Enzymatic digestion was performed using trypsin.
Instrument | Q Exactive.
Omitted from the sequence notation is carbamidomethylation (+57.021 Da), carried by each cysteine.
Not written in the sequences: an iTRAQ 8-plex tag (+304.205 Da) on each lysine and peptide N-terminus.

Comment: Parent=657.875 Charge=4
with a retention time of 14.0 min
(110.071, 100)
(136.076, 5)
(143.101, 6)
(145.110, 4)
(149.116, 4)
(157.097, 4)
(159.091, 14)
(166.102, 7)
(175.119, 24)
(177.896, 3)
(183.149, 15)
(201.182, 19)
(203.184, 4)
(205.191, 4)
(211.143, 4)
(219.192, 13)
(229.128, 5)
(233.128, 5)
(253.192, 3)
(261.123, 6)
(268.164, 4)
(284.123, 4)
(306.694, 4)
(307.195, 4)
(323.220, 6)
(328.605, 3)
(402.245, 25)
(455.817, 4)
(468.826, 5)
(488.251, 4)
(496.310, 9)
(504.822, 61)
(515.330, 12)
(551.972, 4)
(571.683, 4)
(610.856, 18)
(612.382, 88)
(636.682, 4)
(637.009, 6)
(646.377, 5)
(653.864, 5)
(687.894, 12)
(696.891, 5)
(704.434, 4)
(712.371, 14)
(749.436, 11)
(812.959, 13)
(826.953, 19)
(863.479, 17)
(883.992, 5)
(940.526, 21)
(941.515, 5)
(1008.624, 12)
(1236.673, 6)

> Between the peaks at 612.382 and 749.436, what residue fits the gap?
The gap comes to 137.054. The residue that fits is histidine (H), residue mass 137.059.

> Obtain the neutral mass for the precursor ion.
A neutral mass of 2627.471 Da follows from (m/z − 1.00728) × 4.

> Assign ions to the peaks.
y1 +R = 175.119, y4 +GVA = 402.245, y5 +I = 515.330, y6 +P = 612.382, y6 2+ = 306.694, y7 +H = 749.436, y8 +N = 863.479, y11 +PYI = 1236.673, b3 +RKD = 1008.624, b3 2+ = 504.822, b6 2+ +PEG = 646.377, b9 2+ +TPY = 826.953, b11 2+ +IN = 940.526, y2-NH3 = 229.128, b3-NH3 2+ = 496.310, b7-H2O 2+ = 687.894, internal GV = 157.097, internal PI-CO = 183.149, internal PI = 211.143, internal PY-CO = 233.128, internal PY = 261.123, internal PIG = 268.164, internal PEG = 284.123, internal PYIN = 488.251, immonium H = 110.071, immonium Y = 136.076

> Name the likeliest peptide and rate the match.
RKDPEGTPYINHPIGVAR
ID confidence: secure
Competing matches: none in contention

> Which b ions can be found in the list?
b3, b6, b9 and b11.

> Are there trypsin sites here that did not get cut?
Missed sites: 2, after R1 and K2.

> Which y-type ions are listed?
y1, y4, y5, y6, y7, y8 and y11.

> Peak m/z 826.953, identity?
The m/z 826.953 peak is b9 2+, meaning the first 9 residues (RKDPEGTPY), charge 2+.